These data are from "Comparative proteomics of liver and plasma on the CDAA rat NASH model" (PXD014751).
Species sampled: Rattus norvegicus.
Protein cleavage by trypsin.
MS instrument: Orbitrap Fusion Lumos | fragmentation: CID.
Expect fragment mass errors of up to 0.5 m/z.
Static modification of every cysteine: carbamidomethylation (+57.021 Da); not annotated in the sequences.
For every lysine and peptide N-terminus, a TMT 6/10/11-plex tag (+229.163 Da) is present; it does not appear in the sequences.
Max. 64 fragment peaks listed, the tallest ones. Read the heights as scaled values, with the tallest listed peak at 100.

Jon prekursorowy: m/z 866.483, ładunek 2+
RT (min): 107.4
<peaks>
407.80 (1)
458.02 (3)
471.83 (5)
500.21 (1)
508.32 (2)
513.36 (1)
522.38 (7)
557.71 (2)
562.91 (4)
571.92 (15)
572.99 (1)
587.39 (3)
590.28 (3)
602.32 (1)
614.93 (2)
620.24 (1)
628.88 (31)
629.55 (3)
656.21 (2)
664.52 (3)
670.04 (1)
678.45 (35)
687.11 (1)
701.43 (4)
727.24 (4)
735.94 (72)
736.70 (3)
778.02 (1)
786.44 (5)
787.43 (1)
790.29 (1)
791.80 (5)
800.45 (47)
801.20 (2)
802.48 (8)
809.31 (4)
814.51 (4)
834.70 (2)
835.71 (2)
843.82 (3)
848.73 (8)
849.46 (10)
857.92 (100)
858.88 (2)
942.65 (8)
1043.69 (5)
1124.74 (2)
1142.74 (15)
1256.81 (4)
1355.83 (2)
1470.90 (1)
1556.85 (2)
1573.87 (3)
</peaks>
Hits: {"KNLQTVNVDEN": "99%"}
Calculated mass: 1730.9569 Da
Matched intensity: 79%
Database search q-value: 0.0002
Observed mass: 1730.951 Da
Specificity: one end was not made by the enzyme
Peak identities: 522.38 [b5²⁺]; 571.92 [b6²⁺]; 587.39 [b1]; 590.28 [y5]; 628.88 [b7²⁺]; 678.45 [b8²⁺]; 701.43 [b2]; 735.94 [b9²⁺]; 786.44 [a3]; 800.45 [b10²⁺]; 814.51 [b3]; 857.92 [precursor-H2O²⁺]; 942.65 [b4]; 1043.69 [b5]; 1124.74 [b6-H2O]; 1142.74 [b6]; 1256.81 [b7]; 1355.83 [b8]; 1470.90 [b9]